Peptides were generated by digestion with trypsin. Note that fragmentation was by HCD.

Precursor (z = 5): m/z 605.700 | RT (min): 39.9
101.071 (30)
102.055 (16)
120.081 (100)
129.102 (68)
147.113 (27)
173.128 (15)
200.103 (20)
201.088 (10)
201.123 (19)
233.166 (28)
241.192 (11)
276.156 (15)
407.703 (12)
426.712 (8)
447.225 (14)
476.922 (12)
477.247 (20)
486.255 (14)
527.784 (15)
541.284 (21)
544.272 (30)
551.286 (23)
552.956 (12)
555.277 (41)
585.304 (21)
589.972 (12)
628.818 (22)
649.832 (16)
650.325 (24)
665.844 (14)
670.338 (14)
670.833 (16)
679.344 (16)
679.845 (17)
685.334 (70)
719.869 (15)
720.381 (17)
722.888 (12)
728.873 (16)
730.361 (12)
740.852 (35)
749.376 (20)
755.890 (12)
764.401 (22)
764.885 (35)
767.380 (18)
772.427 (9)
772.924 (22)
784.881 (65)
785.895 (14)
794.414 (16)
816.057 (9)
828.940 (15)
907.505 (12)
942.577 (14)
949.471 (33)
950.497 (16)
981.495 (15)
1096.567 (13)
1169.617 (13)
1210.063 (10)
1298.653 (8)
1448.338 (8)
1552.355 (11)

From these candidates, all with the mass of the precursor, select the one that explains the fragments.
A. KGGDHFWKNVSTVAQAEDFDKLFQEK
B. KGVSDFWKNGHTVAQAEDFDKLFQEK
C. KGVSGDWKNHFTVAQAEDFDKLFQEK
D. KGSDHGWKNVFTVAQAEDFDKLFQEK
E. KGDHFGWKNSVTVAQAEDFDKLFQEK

Choice C, KGVSGDWKNHFTVAQAEDFDKLFQEK.

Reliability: confident
Peak labels: imm Q at 101.071, imm E at 102.055, imm F at 120.081, y1-H2O at 129.102, y1 at 147.113, TV-CO internal at 173.128, AQ internal at 200.103, AE internal at 201.088, TV internal at 201.123, y2 at 276.156, b13+++ at 486.255, y8++ at 527.784, b6 at 544.272, y4 at 551.286, b10++ at 555.277, y9++ at 585.304, b11++ at 628.818, y10++ at 649.832, b12-H2O++ at 670.338, b12-NH3++ at 670.833, b12++ at 679.344, b12++ iso1 at 679.845, y11++ at 685.334, b13-H2O++ at 719.869, b13++ at 728.873, b7 at 730.361, y12-NH3++ at 740.852, y12++ at 749.376, b14-NH3++ at 755.890, b14++ at 764.401, y13++ at 784.881, y7 at 907.505, y16-H2O++ at 949.471, y21++ at 1298.653